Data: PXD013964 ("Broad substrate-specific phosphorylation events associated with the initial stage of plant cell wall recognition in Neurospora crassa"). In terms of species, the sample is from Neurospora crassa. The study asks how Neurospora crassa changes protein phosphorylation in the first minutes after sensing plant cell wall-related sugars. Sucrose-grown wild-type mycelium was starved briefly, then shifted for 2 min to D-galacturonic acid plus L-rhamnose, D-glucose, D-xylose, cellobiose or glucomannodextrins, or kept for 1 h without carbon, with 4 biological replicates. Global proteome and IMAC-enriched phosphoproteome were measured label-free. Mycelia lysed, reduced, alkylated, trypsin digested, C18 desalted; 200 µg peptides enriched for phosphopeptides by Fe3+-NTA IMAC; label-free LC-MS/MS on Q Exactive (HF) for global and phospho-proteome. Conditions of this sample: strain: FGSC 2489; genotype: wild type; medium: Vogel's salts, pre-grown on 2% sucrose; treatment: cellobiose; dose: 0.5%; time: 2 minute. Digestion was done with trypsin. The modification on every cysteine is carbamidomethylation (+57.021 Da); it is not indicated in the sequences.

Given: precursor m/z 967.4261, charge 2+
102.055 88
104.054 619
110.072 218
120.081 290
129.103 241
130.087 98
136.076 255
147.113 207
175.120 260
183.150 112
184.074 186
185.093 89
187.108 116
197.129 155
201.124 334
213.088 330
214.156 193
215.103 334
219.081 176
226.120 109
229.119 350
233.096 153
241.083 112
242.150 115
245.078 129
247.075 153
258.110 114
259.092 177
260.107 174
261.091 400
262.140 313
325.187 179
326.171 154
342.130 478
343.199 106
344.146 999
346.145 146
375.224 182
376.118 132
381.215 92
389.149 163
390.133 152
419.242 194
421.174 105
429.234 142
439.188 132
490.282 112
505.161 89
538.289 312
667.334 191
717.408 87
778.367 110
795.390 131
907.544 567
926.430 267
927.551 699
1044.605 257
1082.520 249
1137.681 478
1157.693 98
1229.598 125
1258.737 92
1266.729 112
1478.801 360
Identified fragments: 102.055 = E immonium, 104.054 = M immonium, 120.081 = F immonium, 129.103 = y1-H2O, 130.087 = y1-NH3, 136.076 = Y immonium, 147.113 = y1, 187.108 = a2, 215.103 = b2, 262.140 = y2, 346.145 = b3, 375.224 = y3, 376.118 = int DME, 389.149 = int MQE, 390.133 = int MEE, 421.174 = int QEY, 505.161 = int DMEE, 538.289 = y4, 667.334 = y5, 778.367 = y6-NH3, 795.390 = y6, 926.430 = y7, 1082.520 = y9, 1229.598 = y10
Plausible peptides: {"VDMEETFGVMQEYIDK": 0.99}
Chemical formula: C84H128N18O30S2
Calculated monoisotopic mass: 1932.8485 Da
Cleavages seen: 11 of 15
From protein: Pyridoxal reductase (mig-9, Q7S2K8)
Location: 128-143
Protein's organism: Neurospora crassa
Observed mass: 1932.838 Da
Residues whose order the peaks leave open: V1-D2, E4-T6, G8-V9